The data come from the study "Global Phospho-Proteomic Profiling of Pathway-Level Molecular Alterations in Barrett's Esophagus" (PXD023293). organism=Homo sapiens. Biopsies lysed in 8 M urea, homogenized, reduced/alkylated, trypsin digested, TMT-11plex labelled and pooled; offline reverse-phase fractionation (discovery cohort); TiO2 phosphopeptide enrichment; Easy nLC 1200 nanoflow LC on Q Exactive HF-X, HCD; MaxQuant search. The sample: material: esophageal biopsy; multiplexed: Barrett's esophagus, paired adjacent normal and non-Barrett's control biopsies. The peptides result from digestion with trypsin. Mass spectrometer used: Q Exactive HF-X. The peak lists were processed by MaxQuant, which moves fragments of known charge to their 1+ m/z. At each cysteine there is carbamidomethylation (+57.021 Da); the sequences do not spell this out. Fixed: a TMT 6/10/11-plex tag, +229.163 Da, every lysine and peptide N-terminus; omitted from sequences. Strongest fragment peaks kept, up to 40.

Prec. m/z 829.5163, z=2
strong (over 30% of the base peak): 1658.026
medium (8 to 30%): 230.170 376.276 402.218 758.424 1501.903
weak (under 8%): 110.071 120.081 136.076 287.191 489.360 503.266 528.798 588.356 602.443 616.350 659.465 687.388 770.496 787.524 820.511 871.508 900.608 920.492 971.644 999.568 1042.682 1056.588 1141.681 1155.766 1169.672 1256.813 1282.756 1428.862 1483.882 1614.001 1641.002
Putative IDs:
- SQAEIINALLK	confident, 99%
Monoisotopic mass: 1657.0180 Da
Error: +0.0 ppm
Intensity explained: 68%
Backbone bonds with an ion: 5 of 10
Species: Homo sapiens
Observed mass: 1657.018 Da
Fragment matches:
230.170  cleaved tag
376.276  y(1)+
489.360  y(2)+
602.443  y(3)+
758.424  b(5)+
770.496  y(5)-NH3+
787.524  y(5)+
820.511  precursor-H2O++
871.508  b(6)+
900.608  y(6)+
1056.588  b(8)+
1141.681  a(9)+
1169.672  b(9)+
1282.756  b(10)+
1658.026  precursor+